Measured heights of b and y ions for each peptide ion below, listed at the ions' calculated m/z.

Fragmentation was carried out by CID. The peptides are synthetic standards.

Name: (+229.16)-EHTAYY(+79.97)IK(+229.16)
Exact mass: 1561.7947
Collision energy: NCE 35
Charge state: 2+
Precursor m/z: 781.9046
m/e|I|assignment
1204.596|500|y7
1187.534|679|b7
1074.449|320|b6
1067.538|729|y6
966.490|999|y5
895.453|909|y4
831.420|400|b5
668.357|649|b4
602.802|230|y7(2+)
597.319|500|b3
594.270|170|b7(2+)
537.728|50|b6(2+)
534.272|40|y6(2+)
496.272|480|b2
489.360|260|y2
448.230|40|y4(2+)
376.276|909|y1
359.213|709|b1
$$$$

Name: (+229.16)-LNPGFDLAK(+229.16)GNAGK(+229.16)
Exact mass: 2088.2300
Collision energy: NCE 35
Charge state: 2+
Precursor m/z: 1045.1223
m/e|I|assignment
1746.990|120|y13
1713.969|20|b13
1656.947|80|b12
1632.947|350|y12
1585.910|30|b11
1535.895|40|y11
1478.873|70|y10
1471.867|30|b10
1414.846|130|b9
1331.805|130|y9
1216.778|779|y8
1103.694|150|y7
1057.588|60|b8
1032.657|100|y6
986.551|100|b7
873.999|360|y13(2+)
873.467|999|b6
857.488|80|b13(2+)
828.977|40|b12(2+)
816.977|679|y12(2+)
793.459|90|b11(2+)
768.451|70|y11(2+)
758.440|80|b5
739.940|40|y10(2+)
736.437|30|b10(2+)
707.927|50|b9(2+)
675.399|190|y5
666.406|20|y9(2+)
618.377|30|y4
611.371|50|b4
608.893|310|y8(2+)
552.351|30|y7(2+)
504.334|60|y3
457.297|300|b2
433.297|150|y2
376.276|70|y1
343.254|80|b1
$$$$

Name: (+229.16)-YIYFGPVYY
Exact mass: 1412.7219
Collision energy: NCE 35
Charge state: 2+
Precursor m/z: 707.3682
m/e|I|assignment
1232.655|36|b8
1069.592|999|b7
1021.503|143|y8
908.419|71|y7
873.471|178|b5
816.449|250|b4
745.356|178|y6
669.381|214|b3
598.287|178|y5
541.266|71|y4
506.318|71|b2
345.145|357|y2
$$$$

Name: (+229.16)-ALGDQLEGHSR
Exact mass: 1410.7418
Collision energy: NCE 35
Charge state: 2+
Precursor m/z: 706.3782
m/e|I|assignment
1237.637|80|b10
1150.605|50|b9
1111.549|190|y10
1013.547|90|b8
998.465|180|y9
956.525|450|b7
941.444|50|y8
827.482|280|b6
826.417|669|y7
714.398|80|b5
619.322|260|b10(2+)
586.340|999|b4
585.274|110|y5
575.806|90|b9(2+)
556.278|20|y10(2+)
471.313|50|b3
456.231|490|y4
414.291|120|b2
399.210|20|y3
301.207|160|b1
262.151|20|y2
$$$$

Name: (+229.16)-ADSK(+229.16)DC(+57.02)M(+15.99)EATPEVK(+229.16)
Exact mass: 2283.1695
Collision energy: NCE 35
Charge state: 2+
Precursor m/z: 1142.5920
m/e|I|assignment
1983.977|20|y13
1908.908|200|b13
1868.950|200|y12
1809.840|140|b12
1781.918|20|y11
1583.745|430|b10
1482.697|160|b9
1424.660|70|y10
1411.660|160|b8
1309.633|470|y9
1282.617|30|b7
1002.567|50|y7
992.492|60|y13(2+)
975.551|799|b5
954.958|100|b13(2+)
934.979|759|y12(2+)
905.424|70|b12(2+)
891.463|30|y11(2+)
873.524|310|y6
860.524|80|b4
840.902|20|b11(2+)
802.487|180|y5
792.376|70|b10(2+)
741.852|20|b9(2+)
701.440|999|y4
604.387|30|y3
475.344|250|y2
416.234|130|b2
376.276|200|y1
$$$$